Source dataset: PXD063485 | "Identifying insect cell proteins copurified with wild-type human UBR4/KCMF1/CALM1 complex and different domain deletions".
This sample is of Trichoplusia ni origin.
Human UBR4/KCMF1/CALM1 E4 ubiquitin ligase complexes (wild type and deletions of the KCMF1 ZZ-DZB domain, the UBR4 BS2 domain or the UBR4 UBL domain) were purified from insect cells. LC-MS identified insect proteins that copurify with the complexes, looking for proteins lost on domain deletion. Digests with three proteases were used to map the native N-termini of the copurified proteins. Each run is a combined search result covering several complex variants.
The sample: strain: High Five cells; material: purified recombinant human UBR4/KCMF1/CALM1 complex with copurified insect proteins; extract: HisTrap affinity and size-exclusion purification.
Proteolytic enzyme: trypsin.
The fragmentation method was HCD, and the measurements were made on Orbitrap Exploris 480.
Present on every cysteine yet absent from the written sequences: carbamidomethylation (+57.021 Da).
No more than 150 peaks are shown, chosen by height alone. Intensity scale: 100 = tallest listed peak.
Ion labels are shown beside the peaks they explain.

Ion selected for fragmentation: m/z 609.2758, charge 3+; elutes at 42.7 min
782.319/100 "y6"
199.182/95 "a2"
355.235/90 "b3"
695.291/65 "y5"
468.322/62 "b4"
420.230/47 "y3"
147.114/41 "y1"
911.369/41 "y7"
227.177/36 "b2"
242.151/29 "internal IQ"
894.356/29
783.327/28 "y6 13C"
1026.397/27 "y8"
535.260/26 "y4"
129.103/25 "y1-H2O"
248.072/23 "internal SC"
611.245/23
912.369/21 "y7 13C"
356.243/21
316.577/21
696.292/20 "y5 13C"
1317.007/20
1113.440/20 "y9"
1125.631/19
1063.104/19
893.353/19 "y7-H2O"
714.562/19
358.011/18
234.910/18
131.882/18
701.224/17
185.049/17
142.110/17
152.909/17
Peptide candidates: {"LIQLMNSDESCDCIK": 0.99}
Modified residues: only the fixed ones
Matched intensity: 74%
Cleavages seen: 11 of 14
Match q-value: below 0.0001
Organism: Trichoplusia ni
Order not fixed by the main ion series: M5-N6, C13-I14